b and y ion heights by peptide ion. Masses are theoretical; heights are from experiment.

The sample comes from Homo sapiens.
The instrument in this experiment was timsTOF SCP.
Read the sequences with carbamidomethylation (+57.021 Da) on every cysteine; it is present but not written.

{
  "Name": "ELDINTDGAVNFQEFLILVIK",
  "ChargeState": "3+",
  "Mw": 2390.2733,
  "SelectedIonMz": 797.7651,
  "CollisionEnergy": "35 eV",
  "peak_list": [[1102.69,0.43,"y9"],[974.63,0.78,"y8"],[929.42,0.44,"b9"],[845.59,0.83,"y7"],[698.52,0.76,"y6"],[472.35,1.00,"y4"]]
}

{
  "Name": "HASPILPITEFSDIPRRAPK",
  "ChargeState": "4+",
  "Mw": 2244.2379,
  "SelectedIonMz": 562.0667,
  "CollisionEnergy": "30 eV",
  "peak_list": [[870.49,0.34,"y15++"],[837.54,0.33,"y7"],[813.95,0.72,"y14++"],[765.43,0.42,"y13++"],[708.88,0.46,"y12++"],[658.36,0.46,"y11++"],[619.36,1.00,"b6"],[593.84,0.32,"y10++"],[530.30,0.12,"b10++"],[520.30,0.26,"y9++"],[506.27,0.93,"b5"],[419.27,0.70,"y7++"],[393.19,0.36,"b4"],[358.71,0.48,"b7++"],[315.20,0.28,"y3"],[310.18,0.49,"b6++"],[296.14,0.20,"b3"]]
}

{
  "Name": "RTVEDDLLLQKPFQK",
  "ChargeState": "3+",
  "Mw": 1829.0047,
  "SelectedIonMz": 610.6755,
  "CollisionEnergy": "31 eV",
  "peak_list": [[1183.63,0.27,"b10"],[1055.57,0.08,"b9"],[1001.61,0.34,"y8"],[942.49,0.38,"b8"],[888.53,0.13,"y7"],[829.41,0.53,"b7"],[786.94,0.52,"y13++"],[775.45,0.36,"y6"],[716.32,1.00,"b6"],[647.39,0.37,"y5"],[601.29,0.57,"b5"],[557.85,0.69,"y9++"],[519.29,0.84,"y4"],[501.31,0.78,"y8++"],[486.27,0.35,"b4"],[471.75,0.71,"b8++"],[444.77,0.62,"y7++"],[422.24,0.54,"y3"],[357.22,0.38,"b3"]]
}